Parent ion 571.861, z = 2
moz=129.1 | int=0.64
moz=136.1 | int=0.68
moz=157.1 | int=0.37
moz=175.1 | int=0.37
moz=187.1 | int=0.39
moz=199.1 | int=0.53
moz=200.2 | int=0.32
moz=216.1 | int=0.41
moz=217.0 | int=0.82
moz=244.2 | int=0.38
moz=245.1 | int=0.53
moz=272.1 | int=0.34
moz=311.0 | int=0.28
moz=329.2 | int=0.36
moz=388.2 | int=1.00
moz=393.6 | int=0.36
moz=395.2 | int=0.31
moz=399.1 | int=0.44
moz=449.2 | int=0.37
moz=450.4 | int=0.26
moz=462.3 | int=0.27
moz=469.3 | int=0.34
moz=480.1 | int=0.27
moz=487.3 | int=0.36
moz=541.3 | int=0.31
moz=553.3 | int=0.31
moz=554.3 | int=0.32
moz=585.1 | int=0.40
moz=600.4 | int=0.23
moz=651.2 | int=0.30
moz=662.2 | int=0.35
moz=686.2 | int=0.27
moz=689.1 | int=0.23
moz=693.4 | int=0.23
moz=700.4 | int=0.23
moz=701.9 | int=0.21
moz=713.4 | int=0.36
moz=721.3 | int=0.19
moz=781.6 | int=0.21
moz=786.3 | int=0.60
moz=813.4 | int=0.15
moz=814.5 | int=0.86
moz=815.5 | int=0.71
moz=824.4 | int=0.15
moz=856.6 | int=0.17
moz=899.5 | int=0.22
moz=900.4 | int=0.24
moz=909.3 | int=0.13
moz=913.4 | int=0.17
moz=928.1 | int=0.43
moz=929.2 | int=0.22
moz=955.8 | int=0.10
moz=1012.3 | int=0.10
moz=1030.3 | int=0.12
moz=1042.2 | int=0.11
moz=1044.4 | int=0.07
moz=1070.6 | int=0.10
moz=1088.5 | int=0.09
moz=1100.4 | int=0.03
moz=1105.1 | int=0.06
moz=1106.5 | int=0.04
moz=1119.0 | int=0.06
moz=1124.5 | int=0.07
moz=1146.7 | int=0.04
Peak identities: 129.1 (y1-H2O); 216.1 (b2); 244.2 (y5 2+); 311.0 (b3-H2O); 329.2 (b3); 388.2 (y4); 487.3 (y5); 600.4 (y6); 713.4 (y7); 814.5 (y8)
First choice: NTITLLVAGLK (high, 99%)
Modifications: none
Chemical formula: C52H95N13O15
Explained intensity: 25%
Bond coverage: 6 of 10
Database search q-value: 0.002
Order not shown by the fragments: N1-T2, A8-K11

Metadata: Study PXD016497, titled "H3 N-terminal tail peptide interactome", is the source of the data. Sample from Xenopus laevis. Sample details: material: egg extract; extract: biotinylated H3.3 N-terminal tail peptide pull-down, streptavidin beads. The peptides result from digestion with trypsin. Fragmentation by HCD; spectra measured on Orbitrap Fusion. Low-resolution MS/MS; allow 0.5 m/z on fragment masses.